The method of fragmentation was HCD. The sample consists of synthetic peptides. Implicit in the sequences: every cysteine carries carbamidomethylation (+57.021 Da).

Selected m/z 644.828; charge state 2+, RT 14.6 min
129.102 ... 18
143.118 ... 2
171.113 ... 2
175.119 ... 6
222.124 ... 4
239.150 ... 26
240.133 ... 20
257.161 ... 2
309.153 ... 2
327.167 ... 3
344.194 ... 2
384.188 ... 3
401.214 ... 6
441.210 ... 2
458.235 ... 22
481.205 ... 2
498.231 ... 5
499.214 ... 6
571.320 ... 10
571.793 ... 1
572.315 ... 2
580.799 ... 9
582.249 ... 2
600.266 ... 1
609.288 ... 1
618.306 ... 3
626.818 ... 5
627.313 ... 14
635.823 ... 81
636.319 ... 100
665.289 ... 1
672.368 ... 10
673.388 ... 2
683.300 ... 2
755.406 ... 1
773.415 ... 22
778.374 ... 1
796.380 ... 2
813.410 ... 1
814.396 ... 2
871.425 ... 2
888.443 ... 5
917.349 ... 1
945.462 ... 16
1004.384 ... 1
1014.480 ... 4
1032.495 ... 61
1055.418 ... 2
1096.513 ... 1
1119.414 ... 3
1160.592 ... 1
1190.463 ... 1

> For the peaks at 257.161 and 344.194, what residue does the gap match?
Taking the difference yields 87.033, in agreement with serine (S), residue mass 87.032.

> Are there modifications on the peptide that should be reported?
None to report.

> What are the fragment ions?
143.118	int. LG-CO
171.113	int. LG
175.119	y1
239.150	b2-H2O
240.133	b2-NH3
257.161	b2
327.167	b3-NH3
344.194	b3
384.188	b4-NH3
401.214	b4
441.210	y4-NH3
458.235	y4
498.231	b5-H2O
499.214	b5-NH3
571.320	y5
571.793	y11-H2O 2+
580.799	y11 2+
600.266	b6-NH3
635.823	parent-H2O 2+
636.319	parent-NH3 2+
672.368	y6
755.406	y7-H2O
773.415	y7
813.410	b8-H2O
814.396	b8-NH3
888.443	b9
945.462	y9
1014.480	y10-H2O
1032.495	y10
1160.592	y11

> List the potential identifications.
QKSGDTTLGPER - 99%

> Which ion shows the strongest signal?
The peak at m/z 636.319 is assigned to parent-NH3 2+, which represents the whole peptide after loss of ammonia.

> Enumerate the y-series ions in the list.
y1, y4, y5, y6, y7, y9, y10 and y11.

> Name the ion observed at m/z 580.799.
m/z 580.799 is y11 2+: the last 11 residues (KSGDTTLGPER), charge 2+.

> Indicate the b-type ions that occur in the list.
b2, b3, b4 and b9.